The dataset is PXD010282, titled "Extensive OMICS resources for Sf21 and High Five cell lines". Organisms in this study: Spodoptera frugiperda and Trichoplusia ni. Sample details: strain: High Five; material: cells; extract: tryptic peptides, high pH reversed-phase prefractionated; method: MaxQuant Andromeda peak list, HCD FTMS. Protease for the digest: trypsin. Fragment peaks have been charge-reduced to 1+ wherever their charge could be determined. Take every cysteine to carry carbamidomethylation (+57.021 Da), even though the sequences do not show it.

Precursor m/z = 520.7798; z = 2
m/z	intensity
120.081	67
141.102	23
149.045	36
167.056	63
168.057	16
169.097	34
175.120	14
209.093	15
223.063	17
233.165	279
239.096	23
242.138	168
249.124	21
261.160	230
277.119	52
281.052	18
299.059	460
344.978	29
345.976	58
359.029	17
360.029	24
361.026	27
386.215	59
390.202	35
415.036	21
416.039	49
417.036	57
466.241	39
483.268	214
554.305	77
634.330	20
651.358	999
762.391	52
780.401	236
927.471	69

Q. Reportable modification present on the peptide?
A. No reportable modification.

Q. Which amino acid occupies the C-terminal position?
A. R, arginine.

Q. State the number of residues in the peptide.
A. The peptide is 9 residues long.

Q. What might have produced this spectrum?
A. IFEPAPPNR
ID confidence: 99%

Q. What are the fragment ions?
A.
imm F 120.081
internal PA-CO 141.102
internal PA 169.097
y1 175.120
a2 233.165
y4²⁺ 242.138
internal FE-CO 249.124
b2 261.160
internal FE 277.119
y3 386.215
b3 390.202
y4-NH3 466.241
y4 483.268
y5 554.305
y6-NH3 634.330
y6 651.358
y7-H2O 762.391
y7 780.401
y8 927.471

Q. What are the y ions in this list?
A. y1, y3, y4, y5, y6, y7 and y8.

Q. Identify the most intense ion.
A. That peak, m/z 651.358, is y6: the last 6 residues (PAPPNR), charge 1+.

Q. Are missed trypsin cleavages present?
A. It has none.

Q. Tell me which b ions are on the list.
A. b2 and b3.